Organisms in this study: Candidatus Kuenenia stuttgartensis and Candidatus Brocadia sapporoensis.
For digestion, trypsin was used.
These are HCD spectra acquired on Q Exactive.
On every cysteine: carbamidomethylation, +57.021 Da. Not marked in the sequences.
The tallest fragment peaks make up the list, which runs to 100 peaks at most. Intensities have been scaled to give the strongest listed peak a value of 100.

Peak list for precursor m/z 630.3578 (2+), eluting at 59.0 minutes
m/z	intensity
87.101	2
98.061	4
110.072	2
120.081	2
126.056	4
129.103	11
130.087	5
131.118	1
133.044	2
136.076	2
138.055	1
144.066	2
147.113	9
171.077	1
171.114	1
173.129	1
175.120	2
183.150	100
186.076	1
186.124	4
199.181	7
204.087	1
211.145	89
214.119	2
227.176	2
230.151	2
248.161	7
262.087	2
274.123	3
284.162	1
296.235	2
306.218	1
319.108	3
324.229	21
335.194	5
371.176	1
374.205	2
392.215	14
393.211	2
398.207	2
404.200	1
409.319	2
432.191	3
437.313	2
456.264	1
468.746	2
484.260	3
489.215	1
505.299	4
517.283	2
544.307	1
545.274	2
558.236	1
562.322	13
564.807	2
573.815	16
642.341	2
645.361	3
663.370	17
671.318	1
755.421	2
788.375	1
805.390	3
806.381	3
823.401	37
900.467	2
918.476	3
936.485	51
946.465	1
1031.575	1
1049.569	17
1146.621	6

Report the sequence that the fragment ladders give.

Given a precursor m/z of 630.3578 and a charge of 2+, the neutral mass equals 1258.701 Da.

Start at 19.018 (water plus a proton) and follow the y series from the C-terminus:
y1 147.113: +128.095 = K
y2 248.161: +101.048 = T
y3 335.194: +87.033 = S
y4 392.215: +57.021 = G
y5 505.299: +113.084 = L/I
y6 562.322: +57.023 = G
y7 663.370: +101.048 = T
y8 823.401: +160.031 = C(+57.02)
y9 936.485: +113.084 = L/I
y10 1049.569: +113.084 = L/I
y11 1146.621: +97.052 = P
Taking the last y ion from MH+ leaves 113.09 = L/I

Series: b; read from: N-terminus; start: a proton (1.007):
b2 211.145: +210.138 = tentatively L/I + P, order unknown
b3 324.229: +113.084 = L/I
b4 437.313: +113.084 = L/I
b? 755.421: +318.108 = a gap (residues unknown)

Peptide matched to the spectrum: IPIICTGLGSTK, computed mass 1258.696 Da. The ladders do not distinguish L from I.

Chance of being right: 99%
Fragment assignments: y1-H2O+ = 129.103 | y1-NH3+ = 130.087 | immonium C(cam) = 133.044 | y1+ = 147.113 | GL internal = 171.114 | a2+ = 183.150 | II-CO internal = 199.181 | b2+ = 211.145 | II internal = 227.176 | y2-H2O+ = 230.151 | y2+ = 248.161 | CT internal = 262.087 | IC internal = 274.123 | a3+ = 296.235 | b3-H2O+ = 306.218 | CTG internal = 319.108 | b3+ = 324.229 | y3+ = 335.194 | y4-H2O+ = 374.205 | y4+ = 392.215 | a4+ = 409.319 | ICTG internal = 432.191 | b4+ = 437.313 | y9++ = 468.746 | PIIC internal = 484.260 | y5+ = 505.299 | y6-H2O+ = 544.307 | y6+ = 562.322 | y11-H2O++ = 564.807 | y11++ = 573.815 | y7-H2O+ = 645.361 | y7+ = 663.370 | b7+ = 755.421 | y8-H2O+ = 805.390 | y8-NH3+ = 806.381 | y8+ = 823.401 | y9-H2O+ = 918.476 | y9+ = 936.485 | y10+ = 1049.569 | y11+ = 1146.621